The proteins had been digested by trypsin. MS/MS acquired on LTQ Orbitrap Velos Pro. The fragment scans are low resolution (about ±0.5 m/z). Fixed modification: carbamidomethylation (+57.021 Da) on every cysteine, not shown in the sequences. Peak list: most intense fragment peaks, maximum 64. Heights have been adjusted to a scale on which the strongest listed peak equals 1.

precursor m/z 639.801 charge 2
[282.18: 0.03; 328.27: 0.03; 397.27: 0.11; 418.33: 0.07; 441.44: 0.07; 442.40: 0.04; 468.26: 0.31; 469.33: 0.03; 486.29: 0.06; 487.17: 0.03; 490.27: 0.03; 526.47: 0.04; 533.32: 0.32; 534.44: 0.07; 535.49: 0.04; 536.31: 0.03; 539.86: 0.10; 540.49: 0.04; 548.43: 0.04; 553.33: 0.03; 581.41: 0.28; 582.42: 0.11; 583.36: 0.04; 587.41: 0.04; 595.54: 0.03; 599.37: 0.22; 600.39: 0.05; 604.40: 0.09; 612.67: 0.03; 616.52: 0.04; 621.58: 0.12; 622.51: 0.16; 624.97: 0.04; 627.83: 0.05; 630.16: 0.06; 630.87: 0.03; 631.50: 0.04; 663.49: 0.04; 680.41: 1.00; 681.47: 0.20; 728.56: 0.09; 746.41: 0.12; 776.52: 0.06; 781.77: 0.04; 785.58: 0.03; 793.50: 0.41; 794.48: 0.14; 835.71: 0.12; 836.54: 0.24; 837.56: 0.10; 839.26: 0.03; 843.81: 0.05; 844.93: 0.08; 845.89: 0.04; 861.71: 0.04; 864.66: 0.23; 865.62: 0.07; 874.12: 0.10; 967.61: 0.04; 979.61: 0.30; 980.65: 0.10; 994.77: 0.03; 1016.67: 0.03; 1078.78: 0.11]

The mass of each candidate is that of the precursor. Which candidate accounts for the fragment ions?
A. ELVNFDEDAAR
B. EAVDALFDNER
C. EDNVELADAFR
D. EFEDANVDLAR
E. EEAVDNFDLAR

Answer B: EAVDALFDNER.

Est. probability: 99%
Assignments:
b3-H2O	282.18
b4-H2O	397.27
y3	418.33
b5-H2O	468.26
b5-H2O isotope	469.33
b5	486.29
y4	533.32
y4 isotope	534.44
y9(2+)	539.86
b6-H2O	581.41
b6-H2O isotope	582.42
b6	599.37
b6 isotope	600.39
p-H2O(2+)	630.87
y5	680.41
y5 isotope	681.47
b7-H2O	728.56
b7	746.41
y6-NH3	776.52
y6	793.50
y6 isotope	794.48
y7	864.66
y7 isotope	865.62
y8	979.61
y8 isotope	980.65
y9	1078.78